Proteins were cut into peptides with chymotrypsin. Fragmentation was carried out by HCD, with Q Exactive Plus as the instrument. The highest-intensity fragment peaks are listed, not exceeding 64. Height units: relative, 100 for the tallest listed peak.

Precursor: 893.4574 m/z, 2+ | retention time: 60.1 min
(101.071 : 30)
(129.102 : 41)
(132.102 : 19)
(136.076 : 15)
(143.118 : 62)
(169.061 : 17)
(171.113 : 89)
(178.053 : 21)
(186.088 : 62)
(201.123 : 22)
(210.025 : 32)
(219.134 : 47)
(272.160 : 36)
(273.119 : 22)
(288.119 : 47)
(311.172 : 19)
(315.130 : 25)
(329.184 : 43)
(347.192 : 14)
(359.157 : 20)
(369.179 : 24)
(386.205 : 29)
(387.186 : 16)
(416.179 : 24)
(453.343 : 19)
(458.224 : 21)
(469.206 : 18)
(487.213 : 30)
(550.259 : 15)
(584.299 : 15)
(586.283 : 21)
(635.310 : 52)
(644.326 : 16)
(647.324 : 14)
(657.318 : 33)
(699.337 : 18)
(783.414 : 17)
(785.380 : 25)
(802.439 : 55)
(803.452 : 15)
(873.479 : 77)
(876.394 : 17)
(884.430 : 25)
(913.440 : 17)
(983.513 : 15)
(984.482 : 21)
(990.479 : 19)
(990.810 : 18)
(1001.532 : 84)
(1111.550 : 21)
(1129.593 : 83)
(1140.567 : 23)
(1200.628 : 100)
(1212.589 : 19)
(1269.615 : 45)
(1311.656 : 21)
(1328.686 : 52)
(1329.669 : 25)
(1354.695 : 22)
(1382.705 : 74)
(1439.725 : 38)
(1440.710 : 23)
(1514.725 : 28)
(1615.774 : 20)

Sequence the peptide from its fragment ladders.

For precursor m/z 893.4574 and charge 2+: neutral mass 1784.900 Da.

y ladder as read from the C-terminus, with water plus a proton (19.018) as the base:
y1 132.102: +113.084 = L/I
y2 219.134: +87.032 = S
y3 347.192: +128.058 = Q
y ion 802.439: +455.247 = a stretch of undetermined residues
y ion 873.479: +71.040 = A
y ion 1001.532: +128.053 = Q
y ion 1129.593: +128.061 = Q
y ion 1200.628: +71.035 = A
y ion 1328.686: +128.058 = Q
From the last y ion up to MH+: 457.22 = a stretch of undetermined residues

We read the b series from the N-terminus, starting from a proton (1.007):
b2 171.113: +170.106 = perhaps A + V, or G + L/I (order unknown)
b3 272.160: +101.047 = T
b4 329.184: +57.024 = G
b5 458.224: +129.040 = E
b6 586.283: +128.059 = Q
b7 657.318: +71.035 = A
b8 785.380: +128.062 = Q
b9 913.440: +128.060 = Q
b10 984.482: +71.042 = A
b11 1140.567: +156.085 = R
b12 1269.615: +129.048 = E
b13 1382.705: +113.090 = L/I
b14 1439.725: +57.020 = G
Whole peptide (MH+, less water) minus the last b ion: 328.17 = a stretch of undetermined residues

Together the steps give [gap 170.106]TGEQAQQARELGQSL, with each open stretch written as its mass. L is written for L/I.

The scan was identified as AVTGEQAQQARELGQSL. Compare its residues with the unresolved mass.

AV accounts for the 170.106 gap (calc. 170.106).
The whole peptide comes to 1784.902 Da, against 1784.900 measured.

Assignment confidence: almost certain
What each peak is: 1200.63 y11, 171.11 b2, 1001.53 y9, 1129.59 y10, 873.48 y8, 1382.71 b13, 143.12 a2, 186.09 internal GQ, 802.44 y7, 1328.69 y12, 635.31 b12++, 288.12 internal TGE, 219.13 y2, 1269.62 b12, 329.18 b4, 1439.73 b14, 272.16 b3, 657.32 b7, 101.07 imm(Q), 386.21 y4-H2O, 785.38 b8, 315.13 internal GEQ, 416.18 internal TGEQ, 1140.57 b11, 1440.71 y13-NH3, 201.12 y2-H2O, 273.12 internal GQS, 586.28 b6, 1311.66 y12-NH3, 984.48 b10, 458.22 b5, 132.10 y1, 311.17 b4-H2O, 913.44 b9, 387.19 y4-NH3, 983.51 y9-H2O, 347.19 y3